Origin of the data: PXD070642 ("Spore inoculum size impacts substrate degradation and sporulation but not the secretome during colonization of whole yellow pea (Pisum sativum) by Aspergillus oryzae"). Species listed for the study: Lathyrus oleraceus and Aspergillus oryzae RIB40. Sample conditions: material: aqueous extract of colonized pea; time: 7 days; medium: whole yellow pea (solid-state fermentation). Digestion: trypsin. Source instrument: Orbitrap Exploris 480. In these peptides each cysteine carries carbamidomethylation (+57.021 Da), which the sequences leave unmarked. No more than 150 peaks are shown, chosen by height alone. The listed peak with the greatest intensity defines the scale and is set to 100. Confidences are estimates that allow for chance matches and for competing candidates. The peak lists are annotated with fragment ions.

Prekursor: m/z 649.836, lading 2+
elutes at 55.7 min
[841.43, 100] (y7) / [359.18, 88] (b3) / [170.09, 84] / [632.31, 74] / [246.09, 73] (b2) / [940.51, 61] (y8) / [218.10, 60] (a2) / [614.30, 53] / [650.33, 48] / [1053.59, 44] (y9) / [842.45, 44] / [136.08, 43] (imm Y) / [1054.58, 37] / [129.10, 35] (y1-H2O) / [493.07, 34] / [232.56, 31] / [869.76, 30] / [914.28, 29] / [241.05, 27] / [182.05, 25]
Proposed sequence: NMLVYEISTTK
P(correct): 90%
Modified residues: none
Monoisotopic mass: 1297.6588 Da
Bonds covered: 3 of 10
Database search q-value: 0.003
Protein match: DNA, SC005 (AO090005000385, Q2USL0)
Residues: 149-159
Organism: Aspergillus oryzae
Measured neutral mass: 1297.657 Da
Order not shown by the fragments: N1-M2, Y5-K11